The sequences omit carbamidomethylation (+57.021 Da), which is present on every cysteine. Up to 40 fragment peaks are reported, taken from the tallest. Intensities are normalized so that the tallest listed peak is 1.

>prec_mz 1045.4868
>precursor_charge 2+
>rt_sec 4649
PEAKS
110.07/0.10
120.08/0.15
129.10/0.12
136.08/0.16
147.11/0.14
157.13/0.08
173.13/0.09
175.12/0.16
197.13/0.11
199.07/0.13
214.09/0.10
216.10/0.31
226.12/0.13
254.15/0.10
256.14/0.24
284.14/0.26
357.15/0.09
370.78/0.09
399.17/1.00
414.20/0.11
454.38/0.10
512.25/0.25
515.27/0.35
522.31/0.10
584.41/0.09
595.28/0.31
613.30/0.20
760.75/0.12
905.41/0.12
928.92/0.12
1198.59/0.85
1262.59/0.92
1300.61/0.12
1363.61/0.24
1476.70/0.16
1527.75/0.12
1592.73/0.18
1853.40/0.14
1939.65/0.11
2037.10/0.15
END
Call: SQPWDLTPM[Oxidation]LSSSEPWGR
Match confidence: 90%
Mods: oxidation on M9
Calculated monoisotopic mass: 2088.9575 Da
Precursor mass error: +0.7 ppm
Bonds covered: 7 of 17
Order taken from the database: S1-Q2, P3-D5, P8-L10, S11-E14, P15-G17
Assigned peaks:
ion	m/z
y1+	175.12
b2-NH3+	199.07
b2+	216.10
int PWD	399.17
int PWDL	512.25
y4+	515.27
int PWDLT	613.30
y8+	905.41
y11-CH4SO+	1198.59
y11+	1262.59
y12+	1363.61
y13+	1476.70
y14-CH4SO+	1527.75

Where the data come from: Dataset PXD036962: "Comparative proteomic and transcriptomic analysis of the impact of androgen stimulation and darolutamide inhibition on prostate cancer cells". The material is from Homo sapiens. Experimental condition: strain: VCaP; material: prostate cancer cell line. The peptides result from digestion with trypsin. Fragmentation: HCD; instrument: Q Exactive Plus.